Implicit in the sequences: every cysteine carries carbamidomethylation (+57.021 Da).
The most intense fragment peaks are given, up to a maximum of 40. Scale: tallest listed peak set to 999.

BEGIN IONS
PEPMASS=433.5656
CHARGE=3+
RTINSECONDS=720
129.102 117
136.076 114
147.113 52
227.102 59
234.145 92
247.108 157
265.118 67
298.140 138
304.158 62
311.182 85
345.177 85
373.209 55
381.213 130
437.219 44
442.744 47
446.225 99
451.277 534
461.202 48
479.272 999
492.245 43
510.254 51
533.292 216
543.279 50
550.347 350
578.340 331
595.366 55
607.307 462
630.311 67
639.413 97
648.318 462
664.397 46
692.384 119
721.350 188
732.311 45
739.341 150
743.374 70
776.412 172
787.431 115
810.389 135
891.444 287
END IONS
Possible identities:
1. RGPPAVNPEAYK (99%)
Calculated monoisotopic mass: 1297.6779 Da
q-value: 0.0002
Source protein: STI1 domain-containing protein (PPAR00522_LOCUS22116, A0A7S0VN33)
Location: 431-442
Neutral mass: 1297.675 Da
Residues whose order the peaks leave open: R1-G2, P4-A5, A10-Y11
Marked peaks: 129.102 (y(1)-H2O); 136.076 (imm Y); 147.113 (y(1)); 227.102 (internal PE); 298.140 (internal PEA); 304.158 (y(5)++); 311.182 (b(3)); 381.213 (y(3)); 451.277 (a(5)); 461.202 (internal PEAY); 479.272 (b(5)); 492.245 (y(4)-H2O); 510.254 (y(4)); 543.279 (y(10)++); 550.347 (a(6)); 578.340 (b(6)); 607.307 (y(5)); 692.384 (b(7)); 721.350 (y(6))

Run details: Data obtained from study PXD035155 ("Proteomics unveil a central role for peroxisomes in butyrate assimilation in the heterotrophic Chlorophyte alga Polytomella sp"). This sample is of Polytomella sp. SAG 198.80 origin. Sample conditions: strain: SAG 198.80; material: cells; medium: HAP medium with acetate (1 gC/L); time: exponential growth phase. For digestion, trypsin was used. Instrument: Q Exactive HF.